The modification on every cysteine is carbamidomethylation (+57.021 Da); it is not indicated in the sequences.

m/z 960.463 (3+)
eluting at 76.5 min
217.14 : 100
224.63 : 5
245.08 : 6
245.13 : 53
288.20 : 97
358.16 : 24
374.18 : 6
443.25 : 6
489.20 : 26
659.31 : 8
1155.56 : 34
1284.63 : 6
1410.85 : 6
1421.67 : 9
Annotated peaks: a2 = 217.14, internal ED = 245.08, b2 = 245.13, y2 = 288.20, internal LED = 358.16, b3 = 374.18, b4 = 489.20, b6 = 659.31, y11 = 1155.56, y12 = 1284.63, y13 = 1421.67
Top hit: MLEDLGISVEFSHHEGGPGQNEIDLR
Posterior probability: 90%
PTMs: none | Formula: C123H191N35O43S | Precursor neutral mass: 2878.367 Da | Residues whose order the peaks leave open: M1-L2, L5-G6, I7-H13, G16-D24, L25-R26

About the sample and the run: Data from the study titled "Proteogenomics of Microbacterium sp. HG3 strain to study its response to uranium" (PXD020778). Organism: Microbacterium sp. Recorded for this sample: strain: HG3. Proteins were proteolysed with trypsin. Mass spectrometer used: Q Exactive HF.